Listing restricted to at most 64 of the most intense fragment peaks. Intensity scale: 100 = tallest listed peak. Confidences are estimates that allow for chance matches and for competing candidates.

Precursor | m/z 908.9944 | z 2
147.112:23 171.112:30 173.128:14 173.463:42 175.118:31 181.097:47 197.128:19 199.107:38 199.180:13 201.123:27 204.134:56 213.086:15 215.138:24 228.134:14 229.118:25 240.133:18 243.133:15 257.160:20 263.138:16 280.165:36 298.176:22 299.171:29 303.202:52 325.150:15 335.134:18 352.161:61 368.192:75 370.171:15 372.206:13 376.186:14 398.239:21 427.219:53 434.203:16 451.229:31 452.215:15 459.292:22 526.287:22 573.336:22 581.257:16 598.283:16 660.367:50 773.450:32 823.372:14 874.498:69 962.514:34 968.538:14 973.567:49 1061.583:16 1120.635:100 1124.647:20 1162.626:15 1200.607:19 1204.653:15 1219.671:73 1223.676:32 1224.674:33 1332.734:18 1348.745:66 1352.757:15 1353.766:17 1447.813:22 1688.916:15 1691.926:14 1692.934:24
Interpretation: GNPTVEVFVTLSNGVVGK - very strong
Mods: none; Theoretical neutral mass: 1815.9731 Da; Precursor mass error: +0.7 ppm; Share of listed intensity explained: 47%; Precursor neutral mass: 1815.974 Da
Ions assigned: 147.112 [y1], 204.134 [y2], 280.165 [int(PTV-H2O)], 298.176 [int(PTV)], 303.202 [y3], 352.161 [b4-H2O], 370.171 [b4], 376.186 [int(EVF)], 427.219 [int(PTVE)], 451.229 [b5-H2O], 452.215 [b5-NH3], 459.292 [y5], 526.287 [int(PTVEV)], 573.336 [y6], 581.257 [b6-NH3], 598.283 [b6], 660.367 [y7], 773.450 [y8], 874.498 [y9], 973.567 [y10], 1120.635 [y11], 1348.745 [y13], 1447.813 [y14]

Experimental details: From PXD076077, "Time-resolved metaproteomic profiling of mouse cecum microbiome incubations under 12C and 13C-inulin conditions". Digestion: trypsin. Fragmentation was carried out by HCD, with Orbitrap Fusion as the instrument.